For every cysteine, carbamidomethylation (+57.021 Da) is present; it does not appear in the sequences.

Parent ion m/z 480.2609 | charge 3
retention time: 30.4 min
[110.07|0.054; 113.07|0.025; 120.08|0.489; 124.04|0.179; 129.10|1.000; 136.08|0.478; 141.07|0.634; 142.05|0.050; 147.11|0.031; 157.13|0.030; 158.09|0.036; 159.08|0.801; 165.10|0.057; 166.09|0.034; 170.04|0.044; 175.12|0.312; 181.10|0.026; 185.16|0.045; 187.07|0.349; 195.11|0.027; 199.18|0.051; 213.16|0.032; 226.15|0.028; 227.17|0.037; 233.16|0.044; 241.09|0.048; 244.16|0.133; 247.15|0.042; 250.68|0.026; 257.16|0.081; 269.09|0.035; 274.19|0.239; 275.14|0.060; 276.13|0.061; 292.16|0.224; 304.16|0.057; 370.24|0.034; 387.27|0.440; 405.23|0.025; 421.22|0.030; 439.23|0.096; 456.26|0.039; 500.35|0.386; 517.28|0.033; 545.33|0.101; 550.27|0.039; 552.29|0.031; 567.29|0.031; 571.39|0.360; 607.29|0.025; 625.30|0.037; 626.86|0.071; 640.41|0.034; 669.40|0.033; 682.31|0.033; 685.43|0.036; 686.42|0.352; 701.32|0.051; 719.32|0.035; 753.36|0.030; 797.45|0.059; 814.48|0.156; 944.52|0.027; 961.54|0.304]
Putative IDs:
1. GEYKFQN(+0.98)ALLVR (confidence 99%)
Elemental formula: C66H103N17O19 | Calculated mass: 1437.7616 Da | Precursor mass error: -0.5 ppm | Matched intensity: 66% | Protein match: Albumin (ALB, P02768) | Protein positions: 423-434 | Species: Homo sapiens | Observed mass: 1437.761 Da | Order taken from the database: G1-E2
Peak annotations:
- y1, 175.12
- y2, 274.19
- y3, 387.27
- y4, 500.35
- y4 2+, 250.68
- y5, 571.39
- y6, 686.42
- y7, 814.48
- y8, 961.54
- y9 2+, 545.33
- y10 2+, 626.86
- b2, 187.07
- b5, 625.30
- b6, 753.36
- y1-NH3, 158.09
- y2-NH3, 257.16
- y3-NH3, 370.24
- y6-NH3, 669.40
- y7-NH3, 797.45
- y8-NH3, 944.52
- b5-H2O, 607.29
- a2, 159.08
- int(LV-CO), 185.16
- int(LL-CO), 199.18
- int(LV), 213.16
- int(LL), 227.17
- int(FQ), 276.13
- int(YK), 292.16
- int(YKF), 439.23
- int(YKFQ), 567.29
- F immonium, 120.08
- Y immonium, 136.08

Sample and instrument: The sample was prepared from Homo sapiens. Conditions of this sample: material: urine; clinical group: healthy; extract: protein fraction (ultrafiltration retentate, digested); fraction: fraction 6; method: LC-MS/MS, Q Exactive. Fragmentation used: HCD.